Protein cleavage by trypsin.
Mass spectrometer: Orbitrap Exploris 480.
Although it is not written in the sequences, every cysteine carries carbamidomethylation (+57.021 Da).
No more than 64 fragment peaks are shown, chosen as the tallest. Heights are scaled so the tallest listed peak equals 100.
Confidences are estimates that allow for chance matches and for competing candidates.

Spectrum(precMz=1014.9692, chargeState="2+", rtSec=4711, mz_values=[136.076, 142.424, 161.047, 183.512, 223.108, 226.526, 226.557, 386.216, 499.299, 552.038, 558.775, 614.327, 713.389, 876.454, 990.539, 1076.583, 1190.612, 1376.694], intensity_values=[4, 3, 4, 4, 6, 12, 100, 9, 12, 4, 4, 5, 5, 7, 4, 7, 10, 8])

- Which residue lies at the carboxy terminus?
  Arginine, R.

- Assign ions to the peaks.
  imm. Y (136.076), a2 (223.108), y3 (386.216), y4 (499.299), y5 (614.327), y6 (713.389), y7 (876.454), y9 (1076.583), y10 (1190.612), y11 (1376.694)

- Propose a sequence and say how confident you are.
  #1 SYSGEEWNSLYVDLPNR (0.99)

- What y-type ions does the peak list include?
  y3, y4, y5, y6, y7, y9, y10 and y11.

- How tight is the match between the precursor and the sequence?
  The computed m/z is 1014.9685; the error is therefore +0.7 ppm.

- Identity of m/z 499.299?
  m/z 499.299 is assigned as y4, that is, the last 4 residues (LPNR), charge 1+.